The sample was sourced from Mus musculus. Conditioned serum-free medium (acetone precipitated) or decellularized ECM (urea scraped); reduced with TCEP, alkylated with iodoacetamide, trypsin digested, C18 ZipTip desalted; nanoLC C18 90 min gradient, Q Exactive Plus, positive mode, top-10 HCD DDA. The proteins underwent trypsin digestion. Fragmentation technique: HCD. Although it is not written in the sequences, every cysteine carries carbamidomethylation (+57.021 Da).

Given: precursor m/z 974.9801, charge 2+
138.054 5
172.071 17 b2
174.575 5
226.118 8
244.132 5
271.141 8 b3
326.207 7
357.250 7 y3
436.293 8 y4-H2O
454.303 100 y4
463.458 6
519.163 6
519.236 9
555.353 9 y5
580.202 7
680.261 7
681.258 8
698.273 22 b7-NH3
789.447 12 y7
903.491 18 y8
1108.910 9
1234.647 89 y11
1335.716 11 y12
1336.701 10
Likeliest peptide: GNVDNNTPYANSFTPPIK (prob. 99%)
Elemental formula: C86H129N23O29
Calculated monoisotopic mass: 1947.9327 Da
Precursor error: +6.7 ppm
Matched intensity: 76%
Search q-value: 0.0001
Protein match: EGF-like repeat and discoidin I-like domain-containing protein 3 (Edil3, O35474)
Organism: Mus musculus
Neutral mass: 1947.946 Da
Stretches of unproven order: G1-N2, D4-N6, P8-A10, S12-F13, P16-K18